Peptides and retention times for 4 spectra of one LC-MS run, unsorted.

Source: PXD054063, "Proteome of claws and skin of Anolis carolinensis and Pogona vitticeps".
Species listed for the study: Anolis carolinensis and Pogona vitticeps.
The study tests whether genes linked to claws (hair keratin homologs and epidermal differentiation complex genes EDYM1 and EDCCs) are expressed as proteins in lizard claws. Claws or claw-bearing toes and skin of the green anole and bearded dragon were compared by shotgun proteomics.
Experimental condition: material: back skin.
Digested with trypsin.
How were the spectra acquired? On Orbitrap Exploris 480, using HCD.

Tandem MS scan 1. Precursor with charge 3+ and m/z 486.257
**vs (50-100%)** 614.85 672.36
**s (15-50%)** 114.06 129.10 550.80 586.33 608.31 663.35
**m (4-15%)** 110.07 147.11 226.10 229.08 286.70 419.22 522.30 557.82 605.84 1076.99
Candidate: [+42.0106]-ADGGAERADGRIVK - high, 99%
Peak assignments:
* 114.06 = b1
* 129.10 = y1-H2O
* 147.11 = y1
* 229.08 = b2
* 286.70 = y5++
* 522.30 = y9++
* 557.82 = y10++
* 586.33 = y11++
* 605.84 = y12-H2O++
* 614.85 = y12++
* 663.35 = y13-H2O++
* 672.36 = y13++
tR = 24.0 min

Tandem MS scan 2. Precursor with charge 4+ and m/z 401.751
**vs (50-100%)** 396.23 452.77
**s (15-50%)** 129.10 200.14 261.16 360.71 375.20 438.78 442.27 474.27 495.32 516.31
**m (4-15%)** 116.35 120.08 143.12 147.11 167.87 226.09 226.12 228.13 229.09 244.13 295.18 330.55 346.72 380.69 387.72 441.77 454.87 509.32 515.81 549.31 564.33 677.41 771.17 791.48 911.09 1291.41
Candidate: NLKNLHALILVNNK - fairly high, 90%
Peak assignments:
* 129.10 = y1-H2O
* 147.11 = y1
* 200.14 = a2
* 228.13 = b2
* 229.09 = int NN
* 244.13 = y2-NH3
* 261.16 = y2
* 360.71 = b6++
* 375.20 = y3
* 387.72 = b7-NH3++
* 396.23 = b7++
* 452.77 = b8++
* 474.27 = y4
* 509.32 = b9++
tR = 55.3 min

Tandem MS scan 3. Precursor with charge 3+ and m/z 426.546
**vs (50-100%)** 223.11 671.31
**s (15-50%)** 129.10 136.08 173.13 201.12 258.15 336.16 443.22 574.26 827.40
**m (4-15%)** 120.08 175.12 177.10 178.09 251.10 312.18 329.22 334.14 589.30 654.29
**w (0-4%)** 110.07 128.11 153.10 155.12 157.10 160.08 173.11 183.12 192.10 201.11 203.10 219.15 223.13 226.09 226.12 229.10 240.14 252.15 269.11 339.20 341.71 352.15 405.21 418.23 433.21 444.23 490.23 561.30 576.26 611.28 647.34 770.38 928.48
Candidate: SYTVGVPMMHR - high, 99%
Peak assignments:
* 110.07 = imm(H)
* 129.10 = int VG-CO
* 136.08 = imm(Y)
* 157.10 = int VG
* 173.13 = int TV-CO
* 175.12 = y1
* 183.12 = int TV-H2O
* 201.11 = int PM-CO
* 201.12 = int TV
* 223.11 = a2
* 229.10 = int PM
* 240.14 = int TVG-H2O
* 251.10 = b2
* 258.15 = int TVG
* 269.11 = int MH
* 312.18 = y2
* 334.14 = b3-H2O
* 336.16 = y5++
* 352.15 = b3
* 433.21 = b4-H2O
* 443.22 = y3
* 490.23 = b5-H2O
* 574.26 = y4
* 589.30 = b6-H2O
* 654.29 = y5-NH3
* 671.31 = y5
* 827.40 = y7
tR = 48.5 min

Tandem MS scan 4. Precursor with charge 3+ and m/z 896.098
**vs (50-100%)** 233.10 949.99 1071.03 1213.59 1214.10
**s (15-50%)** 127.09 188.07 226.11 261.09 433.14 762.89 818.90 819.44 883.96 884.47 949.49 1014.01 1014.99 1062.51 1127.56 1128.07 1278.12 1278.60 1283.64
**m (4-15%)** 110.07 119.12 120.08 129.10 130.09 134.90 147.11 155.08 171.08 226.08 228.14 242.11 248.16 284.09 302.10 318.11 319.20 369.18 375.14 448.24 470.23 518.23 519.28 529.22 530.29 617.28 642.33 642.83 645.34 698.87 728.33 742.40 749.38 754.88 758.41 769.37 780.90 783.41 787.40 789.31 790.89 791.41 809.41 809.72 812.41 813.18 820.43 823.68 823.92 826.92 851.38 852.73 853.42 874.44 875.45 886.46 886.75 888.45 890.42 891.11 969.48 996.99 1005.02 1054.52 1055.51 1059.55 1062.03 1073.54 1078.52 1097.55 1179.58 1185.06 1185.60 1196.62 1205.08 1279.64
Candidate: MEGDLNEMEIQLSHANRQAAEATK - high, 99%
Peak assignments:
* 110.07 = imm(H)
* 129.10 = y1-H2O
* 130.09 = y1-NH3
* 147.11 = y1
* 228.14 = int LN
* 233.10 = a2
* 248.16 = y2
* 261.09 = b2
* 284.09 = int EGD-H2O
* 302.10 = int EGD
* 318.11 = b3
* 319.20 = y3
* 433.14 = b4
* 448.24 = y4
* 519.28 = y5
* 530.29 = y10++
* 642.33 = y12++
* 698.87 = y13++
* 762.89 = y14++
* 789.31 = b7
* 819.44 = y15++
* 875.45 = y16-NH3++
* 883.96 = y16++
* 884.47 = y16++ isotope
* 890.42 = p-NH3+++
* 949.49 = y17++
* 949.99 = y17++ isotope
* 1014.01 = y18++
* 1059.55 = y10
* 1062.03 = y19-H2O++
* 1062.51 = y19-NH3++
* 1071.03 = y19++
* 1127.56 = y20++
* 1128.07 = y20++ isotope
* 1179.58 = y11-NH3
* 1185.06 = y21++
* 1196.62 = y11
* 1205.08 = y22-NH3++
* 1213.59 = y22++
* 1214.10 = y22++ isotope
* 1278.12 = y23++
* 1283.64 = y12
tR = 63.3 min